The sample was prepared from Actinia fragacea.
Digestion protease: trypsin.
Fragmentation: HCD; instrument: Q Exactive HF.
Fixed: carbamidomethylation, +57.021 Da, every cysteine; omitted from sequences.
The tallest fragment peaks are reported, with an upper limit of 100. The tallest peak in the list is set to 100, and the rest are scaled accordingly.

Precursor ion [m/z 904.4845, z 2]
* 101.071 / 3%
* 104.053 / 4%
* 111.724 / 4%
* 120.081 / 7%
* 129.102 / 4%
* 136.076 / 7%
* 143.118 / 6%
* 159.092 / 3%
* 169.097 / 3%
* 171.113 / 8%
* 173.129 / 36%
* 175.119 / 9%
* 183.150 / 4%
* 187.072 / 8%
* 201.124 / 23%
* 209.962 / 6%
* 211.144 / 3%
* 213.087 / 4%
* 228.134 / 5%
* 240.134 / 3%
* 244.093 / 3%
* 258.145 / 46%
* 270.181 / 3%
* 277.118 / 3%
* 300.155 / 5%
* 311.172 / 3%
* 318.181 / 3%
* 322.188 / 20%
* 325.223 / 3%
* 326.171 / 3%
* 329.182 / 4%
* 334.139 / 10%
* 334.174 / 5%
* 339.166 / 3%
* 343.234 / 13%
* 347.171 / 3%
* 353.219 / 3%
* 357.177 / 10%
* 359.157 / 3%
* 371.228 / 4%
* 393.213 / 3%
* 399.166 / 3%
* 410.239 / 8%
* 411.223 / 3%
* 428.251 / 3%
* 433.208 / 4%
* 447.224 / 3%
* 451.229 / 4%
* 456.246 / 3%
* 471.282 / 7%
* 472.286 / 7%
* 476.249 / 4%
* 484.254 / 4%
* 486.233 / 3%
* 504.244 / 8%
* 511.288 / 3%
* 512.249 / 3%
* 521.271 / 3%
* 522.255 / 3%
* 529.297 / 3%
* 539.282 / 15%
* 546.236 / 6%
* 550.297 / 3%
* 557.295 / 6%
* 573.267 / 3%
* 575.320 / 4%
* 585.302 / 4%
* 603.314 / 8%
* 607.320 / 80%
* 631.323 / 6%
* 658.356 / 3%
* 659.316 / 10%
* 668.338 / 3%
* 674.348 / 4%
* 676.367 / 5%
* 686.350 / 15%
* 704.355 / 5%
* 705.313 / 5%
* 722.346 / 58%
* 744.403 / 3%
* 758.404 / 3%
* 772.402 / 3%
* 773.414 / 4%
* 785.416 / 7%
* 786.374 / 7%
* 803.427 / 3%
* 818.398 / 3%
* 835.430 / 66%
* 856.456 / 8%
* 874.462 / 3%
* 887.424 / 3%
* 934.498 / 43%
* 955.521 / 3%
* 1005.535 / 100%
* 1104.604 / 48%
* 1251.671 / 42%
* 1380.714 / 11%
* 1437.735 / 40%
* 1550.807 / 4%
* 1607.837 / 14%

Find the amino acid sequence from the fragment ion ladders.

Given a precursor m/z of 904.4845 and a charge of 2+, the neutral mass equals 1806.954 Da.

Reading from the C-terminal end, the y series starts at water plus a proton (19.018):
y1 175.119: +156.101 = R
y2 322.188: +147.069 = F
y3 451.229: +129.041 = E
y4 550.297: +99.068 = V
y5 607.320: +57.023 = G
y6 722.346: +115.026 = a mass that would fit D
y7 835.430: +113.084 = L/I
y8 934.498: +99.068 = V
y9 1005.535: +71.037 = A
y10 1104.604: +99.069 = V
y11 1251.671: +147.067 = F
y12 1380.714: +129.043 = E
y13 1437.735: +57.021 = G
y14 1550.807: +113.072 = L/I
y15 1607.837: +57.030 = G
Subtract the last y ion from the whole peptide (MH+): 200.12 = a gap that could be L/I + S, or T + V

b-ion series, N-terminus onward, starting at 1.007 (a proton):
b2 201.124: +200.117 = a gap that could be L/I + S, or T + V
b3 258.145: +57.021 = G
b4 371.228: +113.083 = L/I
b5 428.251: +57.023 = G
b6 557.295: +129.044 = E
b7 704.355: +147.060 = F
b8 803.427: +99.072 = V
b9 874.462: +71.035 = A

Partial sequence: [200.117 Da]GLGEFVAVL[115.026 Da]GVEFR. L is written for L/I.

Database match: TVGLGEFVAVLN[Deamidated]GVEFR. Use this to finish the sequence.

TV accounts for the 200.117 gap (calc. 200.116).
N[Deamidated] accounts for the 115.026 gap (calc. 115.027).
Calculated mass 1806.952 Da; observed 1806.954 Da.

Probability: 0.99
Peak labels:
1005.54: y9
607.32: y5
835.43: y7
722.35: y6
1104.60: y10
258.15: b3
934.50: y8
1251.67: y11
1437.74: y13
173.13: a2
201.12: b2
322.19: y2
686.35: b7-18
539.28: b6-18
1607.84: y15
343.23: a4
1380.71: y12
334.14: GEF internal
357.18: GLGE internal
175.12: y1
171.11: GL internal
410.24: b5-18
856.46: b9-18
187.07: GE internal
785.42: b8-18
120.08: immonium F
557.30: b6
143.12: GL-28 internal
705.31: y6-17
228.13: GLG internal
676.37: a7
704.36: b7
300.16: LGE internal
371.23: b4
451.23: y3
433.21: GEFV internal
1550.81: y14
240.13: b3-18
270.18: VGL internal
818.40: y7-17
318.18: FVA internal
447.22: LGEF internal
874.46: b9
529.30: a6
277.12: EF internal
550.30: y4
803.43: b8
428.25: b5
353.22: b4-18
955.52: b10-18